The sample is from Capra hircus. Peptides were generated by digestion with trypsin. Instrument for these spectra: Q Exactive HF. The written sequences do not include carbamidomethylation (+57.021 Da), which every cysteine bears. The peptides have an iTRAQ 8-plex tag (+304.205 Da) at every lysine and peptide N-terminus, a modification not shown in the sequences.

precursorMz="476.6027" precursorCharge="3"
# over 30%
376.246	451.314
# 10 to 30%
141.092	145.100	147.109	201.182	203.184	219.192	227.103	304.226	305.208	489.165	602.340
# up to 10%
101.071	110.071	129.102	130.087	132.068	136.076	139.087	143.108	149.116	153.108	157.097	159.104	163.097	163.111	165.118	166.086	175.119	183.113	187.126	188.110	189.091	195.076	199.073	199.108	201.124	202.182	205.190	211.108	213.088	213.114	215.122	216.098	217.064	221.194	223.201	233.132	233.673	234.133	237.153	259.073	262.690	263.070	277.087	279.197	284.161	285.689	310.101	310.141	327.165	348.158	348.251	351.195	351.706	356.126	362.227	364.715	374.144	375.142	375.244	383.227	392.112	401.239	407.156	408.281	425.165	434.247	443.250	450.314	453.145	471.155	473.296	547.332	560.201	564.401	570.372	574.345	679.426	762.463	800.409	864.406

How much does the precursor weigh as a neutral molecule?
M = (m/z − 1.00728) × 3 = 1426.786 Da.

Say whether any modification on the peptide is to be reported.
Yes, namely oxidation on M4.

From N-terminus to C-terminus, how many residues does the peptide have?
Peptide length = 7 residues.

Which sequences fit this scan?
{"APEM[+15.9949]DIK": "99%"}

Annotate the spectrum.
{"cleaved tag": 305.208, "a1": 348.251, "b1": 376.246, "EM[+15.9949]D internal": 392.112, "y1": 451.314, "b2": 473.296, "PEM[+15.9949]D internal": 489.165, "y2": 564.401, "a3": 574.345, "b3": 602.340, "y3": 679.426, "y4-CH4SO": 762.463, "b5": 864.406}

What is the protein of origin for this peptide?
AHNAK nucleoprotein (AHNAK, A0A452EQJ4), residues 3956 to 3962; number of other genes with the same peptide: 1.

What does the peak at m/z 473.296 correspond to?
The peak at m/z 473.296 is assigned to b2, which represents the first 2 residues (AP), charge 1+.

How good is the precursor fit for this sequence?
The theoretical value, m/z 476.6057, yields a relative error of -6.2 ppm.